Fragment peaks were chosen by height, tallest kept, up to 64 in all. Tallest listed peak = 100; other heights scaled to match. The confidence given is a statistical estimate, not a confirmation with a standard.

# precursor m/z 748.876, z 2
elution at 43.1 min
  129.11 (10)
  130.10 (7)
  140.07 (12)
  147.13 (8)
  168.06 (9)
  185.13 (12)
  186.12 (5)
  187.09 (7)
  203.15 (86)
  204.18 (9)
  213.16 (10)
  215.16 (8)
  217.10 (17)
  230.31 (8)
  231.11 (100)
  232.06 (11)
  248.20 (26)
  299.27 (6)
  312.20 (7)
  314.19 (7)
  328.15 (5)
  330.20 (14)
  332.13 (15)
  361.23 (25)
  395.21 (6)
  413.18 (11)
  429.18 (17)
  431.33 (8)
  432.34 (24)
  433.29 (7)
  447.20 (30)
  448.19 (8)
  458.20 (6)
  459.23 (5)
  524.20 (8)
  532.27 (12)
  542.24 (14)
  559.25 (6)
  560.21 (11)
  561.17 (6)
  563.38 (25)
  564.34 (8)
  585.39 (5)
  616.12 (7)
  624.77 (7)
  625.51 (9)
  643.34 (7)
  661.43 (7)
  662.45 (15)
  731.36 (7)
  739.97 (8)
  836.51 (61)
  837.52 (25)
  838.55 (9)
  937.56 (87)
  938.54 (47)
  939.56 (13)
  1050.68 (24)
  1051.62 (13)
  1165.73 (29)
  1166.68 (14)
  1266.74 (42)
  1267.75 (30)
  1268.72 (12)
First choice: TETDLTSSVMALTK (very strong)
Elemental formula: C62H109N15O25S
Theoretical neutral mass: 1495.7440 Da
Cleavages seen: 11 of 13
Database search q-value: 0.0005
Order not fixed by the main ion series: T1-E2
Peak identities: y1+ at 147.13, y2+ at 248.20, y3+ at 361.23, y4+ at 432.34, y5+ at 563.38, y6+ at 662.45, y8+ at 836.51, y9+ at 937.56, y10+ at 1050.68, y11+ at 1165.73, y12+ at 1266.74, b2+ at 231.11, b3+ at 332.13, b4+ at 447.20, b5+ at 560.21, b6+ at 661.43, y1-H2O+ at 129.11, b2-H2O+ at 213.16, b3-H2O+ at 314.19, b4-H2O+ at 429.18, b5-H2O+ at 542.24, b6-H2O+ at 643.34, a2+ at 203.15, a5+ at 532.27, precursor-H2O++ at 739.97, y4+ 13C at 433.29, b4+ 13C at 448.19, y5+ 13C at 564.34, y8+ 13C at 837.52, y9+ 13C at 938.54, y10+ 13C at 1051.62, y11+ 13C at 1166.68, y12+ 13C at 1267.75

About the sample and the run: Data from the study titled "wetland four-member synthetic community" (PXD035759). Enzyme: trypsin. Acquisition details: instrument LTQ Orbitrap Elite, fragmentation HCD. Fragment m/z values are accurate only to about 0.5.